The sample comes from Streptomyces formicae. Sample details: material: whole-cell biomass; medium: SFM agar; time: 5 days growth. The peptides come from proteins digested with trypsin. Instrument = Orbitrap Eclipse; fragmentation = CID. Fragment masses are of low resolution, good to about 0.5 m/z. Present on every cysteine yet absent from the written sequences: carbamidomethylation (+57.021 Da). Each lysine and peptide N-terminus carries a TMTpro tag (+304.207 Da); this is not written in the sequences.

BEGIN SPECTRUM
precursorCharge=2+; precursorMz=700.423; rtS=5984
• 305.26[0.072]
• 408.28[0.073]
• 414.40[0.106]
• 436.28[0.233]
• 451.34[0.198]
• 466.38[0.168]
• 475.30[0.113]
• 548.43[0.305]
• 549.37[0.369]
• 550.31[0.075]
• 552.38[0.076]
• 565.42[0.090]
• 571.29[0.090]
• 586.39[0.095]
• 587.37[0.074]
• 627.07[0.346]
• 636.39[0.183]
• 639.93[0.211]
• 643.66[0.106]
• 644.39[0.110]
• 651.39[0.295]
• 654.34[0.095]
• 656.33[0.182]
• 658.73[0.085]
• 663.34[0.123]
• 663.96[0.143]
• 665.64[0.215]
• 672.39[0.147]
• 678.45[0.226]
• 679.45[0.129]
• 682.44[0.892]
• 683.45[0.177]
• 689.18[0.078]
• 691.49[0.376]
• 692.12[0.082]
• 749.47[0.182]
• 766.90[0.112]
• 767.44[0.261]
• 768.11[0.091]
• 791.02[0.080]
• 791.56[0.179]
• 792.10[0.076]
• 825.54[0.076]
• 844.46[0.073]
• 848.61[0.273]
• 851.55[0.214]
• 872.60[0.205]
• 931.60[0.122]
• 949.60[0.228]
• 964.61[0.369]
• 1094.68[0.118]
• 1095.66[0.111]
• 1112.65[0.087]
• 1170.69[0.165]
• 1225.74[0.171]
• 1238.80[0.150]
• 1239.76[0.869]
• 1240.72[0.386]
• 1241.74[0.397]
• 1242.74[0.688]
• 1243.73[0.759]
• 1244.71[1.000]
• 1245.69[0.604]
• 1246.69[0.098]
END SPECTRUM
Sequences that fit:
#1 MLSLVTYLR | fairly confident
Modified residues: only the fixed ones; Formula: C58[13C]7H111N13[15N]2O16S; Bonds covered: 8 of 8; Neutral mass: 1398.831 Da
Peak identities: 451.34 (y3), 552.38 (y4), 651.39 (y5), 851.55 (y7), 964.61 (y8), 436.28 (b1), 549.37 (b2), 636.39 (b3), 749.47 (b4), 848.61 (b5), 949.60 (b6), 1112.65 (b7), 1225.74 (b8), 931.60 (b6-H2O), 1094.68 (b7-H2O), 408.28 (a1), 691.49 (prec-H2O++), 550.31 (b2 isotope)